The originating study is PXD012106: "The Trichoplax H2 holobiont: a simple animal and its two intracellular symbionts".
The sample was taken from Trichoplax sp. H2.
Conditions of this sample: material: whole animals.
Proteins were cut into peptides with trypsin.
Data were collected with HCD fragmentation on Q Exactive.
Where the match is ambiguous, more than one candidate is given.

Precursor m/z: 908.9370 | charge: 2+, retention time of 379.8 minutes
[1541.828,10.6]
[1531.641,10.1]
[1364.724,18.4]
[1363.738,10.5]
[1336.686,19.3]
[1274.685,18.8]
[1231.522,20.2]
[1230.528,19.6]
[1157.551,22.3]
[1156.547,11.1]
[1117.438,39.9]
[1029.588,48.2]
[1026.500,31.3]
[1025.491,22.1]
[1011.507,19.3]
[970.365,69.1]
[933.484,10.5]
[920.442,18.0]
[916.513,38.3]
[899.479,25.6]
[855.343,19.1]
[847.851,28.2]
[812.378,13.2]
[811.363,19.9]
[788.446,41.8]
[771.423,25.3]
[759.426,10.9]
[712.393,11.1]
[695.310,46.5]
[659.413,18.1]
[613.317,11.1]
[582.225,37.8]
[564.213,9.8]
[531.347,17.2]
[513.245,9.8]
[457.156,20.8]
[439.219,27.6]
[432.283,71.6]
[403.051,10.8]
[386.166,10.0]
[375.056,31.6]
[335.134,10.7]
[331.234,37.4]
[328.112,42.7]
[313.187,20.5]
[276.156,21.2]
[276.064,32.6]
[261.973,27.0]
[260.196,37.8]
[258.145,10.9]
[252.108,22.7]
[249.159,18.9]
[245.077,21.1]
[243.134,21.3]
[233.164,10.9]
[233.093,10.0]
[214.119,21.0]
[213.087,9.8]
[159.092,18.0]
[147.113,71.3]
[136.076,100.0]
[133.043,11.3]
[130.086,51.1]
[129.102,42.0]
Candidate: ADMYSETFIQEIIEK, 90%
Backbone bonds with an ion: 4 of 14 | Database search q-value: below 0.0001 | Order not fixed by the main ion series: A1-Y4, S5-I9, Q10-I13
Matched peaks: 129.102: y1-18 | 130.086: y1-17 | 136.076: imm. Y | 147.113: y1 | 258.145: y2-18 | 276.156: y2 | 759.426: y6 | 1336.686: y11